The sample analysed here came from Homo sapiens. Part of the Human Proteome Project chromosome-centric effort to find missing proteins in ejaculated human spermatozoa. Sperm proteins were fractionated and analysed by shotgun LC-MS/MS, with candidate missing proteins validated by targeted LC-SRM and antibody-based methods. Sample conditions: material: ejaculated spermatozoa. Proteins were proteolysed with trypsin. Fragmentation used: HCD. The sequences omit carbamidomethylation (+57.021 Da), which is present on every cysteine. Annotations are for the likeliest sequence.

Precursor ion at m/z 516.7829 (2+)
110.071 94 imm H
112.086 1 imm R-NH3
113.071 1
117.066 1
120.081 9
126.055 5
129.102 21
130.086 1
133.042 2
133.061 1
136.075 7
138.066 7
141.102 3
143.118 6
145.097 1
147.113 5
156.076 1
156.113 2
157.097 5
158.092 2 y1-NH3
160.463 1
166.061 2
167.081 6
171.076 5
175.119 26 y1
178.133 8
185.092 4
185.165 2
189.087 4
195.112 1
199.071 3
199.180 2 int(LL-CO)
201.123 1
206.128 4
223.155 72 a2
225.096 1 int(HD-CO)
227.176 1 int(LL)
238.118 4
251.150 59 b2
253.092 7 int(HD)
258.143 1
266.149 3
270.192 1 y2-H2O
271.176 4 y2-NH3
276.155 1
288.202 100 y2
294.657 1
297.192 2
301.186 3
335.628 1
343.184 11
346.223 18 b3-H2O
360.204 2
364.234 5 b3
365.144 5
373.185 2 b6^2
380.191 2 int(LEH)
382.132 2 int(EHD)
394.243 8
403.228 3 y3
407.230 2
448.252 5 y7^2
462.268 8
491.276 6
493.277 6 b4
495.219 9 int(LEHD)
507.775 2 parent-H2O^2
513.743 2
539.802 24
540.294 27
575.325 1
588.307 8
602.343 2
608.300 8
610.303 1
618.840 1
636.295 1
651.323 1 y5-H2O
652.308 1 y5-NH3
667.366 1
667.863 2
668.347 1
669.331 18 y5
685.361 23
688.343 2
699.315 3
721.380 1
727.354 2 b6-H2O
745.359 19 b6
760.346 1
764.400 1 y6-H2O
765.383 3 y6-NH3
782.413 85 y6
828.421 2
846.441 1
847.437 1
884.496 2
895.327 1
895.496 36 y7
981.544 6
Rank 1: HLLEHDLR, probability 99%
Modified residues: none | Molecular formula: C45H73N15O13 | Precursor mass error: +0.0 ppm | Protein match: Actin-like protein 9 (ACTL9, Q8TC94) | Protein positions: 131-138